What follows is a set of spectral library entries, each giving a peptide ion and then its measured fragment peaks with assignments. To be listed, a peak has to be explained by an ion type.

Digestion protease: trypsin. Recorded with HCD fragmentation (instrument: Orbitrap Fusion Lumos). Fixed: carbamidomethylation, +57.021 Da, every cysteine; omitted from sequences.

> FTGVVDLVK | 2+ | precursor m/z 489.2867
(120.080, 95%) imm F
(129.102, 18%) y1-H2O
(147.112, 13%) y1
(221.128, 67%) a2
(249.123, 31%) b2
(288.133, 10%) b3-H2O
(359.264, 10%) y3
(456.280, 8%) y4-H2O
(474.291, 9%) y4
(573.359, 24%) y5
(672.429, 10%) y6
(729.449, 100%) y7
(830.496, 39%) y8
Match probability: 0.99

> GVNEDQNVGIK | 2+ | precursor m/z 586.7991
(129.102, 100%) a2
(130.086, 9%) y1-NH3
(147.112, 22%) y1
(157.097, 18%) b2
(216.097, 11%) internal NE-CO
(226.082, 8%) internal NE-H2O
(244.092, 18%) internal NE
(260.196, 7%) y2
(270.180, 15%) internal VGI
(271.140, 12%) b3
(317.217, 29%) y3
(416.286, 9%) y4
(508.752, 13%) y9++
(530.329, 9%) y5
(577.792, 7%) precursor-H2O++
(658.386, 16%) y6
(773.413, 57%) y7
(902.456, 27%) y8
(999.473, 11%) y9-NH3
(1016.497, 54%) y9
Match probability: 0.99